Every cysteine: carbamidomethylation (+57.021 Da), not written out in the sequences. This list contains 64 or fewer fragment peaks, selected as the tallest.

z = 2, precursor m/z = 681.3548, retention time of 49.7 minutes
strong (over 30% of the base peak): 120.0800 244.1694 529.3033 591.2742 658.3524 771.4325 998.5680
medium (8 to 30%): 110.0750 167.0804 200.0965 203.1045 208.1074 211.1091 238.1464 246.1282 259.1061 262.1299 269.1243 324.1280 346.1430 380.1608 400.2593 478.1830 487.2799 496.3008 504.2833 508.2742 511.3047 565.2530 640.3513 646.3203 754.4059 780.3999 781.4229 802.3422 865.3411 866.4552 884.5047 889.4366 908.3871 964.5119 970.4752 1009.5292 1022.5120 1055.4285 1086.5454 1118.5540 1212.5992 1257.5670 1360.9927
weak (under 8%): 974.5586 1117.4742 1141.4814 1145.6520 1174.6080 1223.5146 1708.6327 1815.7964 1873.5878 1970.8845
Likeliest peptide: DTFNLLEQ[+0.9840]RPK, 98%
Mods: deamidation on Q8; Calculated monoisotopic mass: 1360.6987 Da; Precursor error: -2.7 ppm; Bond coverage: 8 of 10; Precursor neutral mass: 1360.695 Da
Peak annotations: 120.0800 Imm-F; 244.1694 y2; 346.1430 b3-H2O; 400.2593 y3; 529.3033 y4; 591.2742 b5; 640.3513 y5-H2O; 658.3524 y5; 754.4059 y6-NH3; 771.4325 y6; 884.5047 y7; 998.5680 y8; 1118.5540 b9; 1145.6520 y9

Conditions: Sample conditions: organism: Hordeum vulgare; strain: Golden Promise; material: embryo; extract: phosphopeptide enrichment (HAMMOC, titania). Proteins were cut into peptides with trypsin. The mass spectrometer was TripleTOF 5600.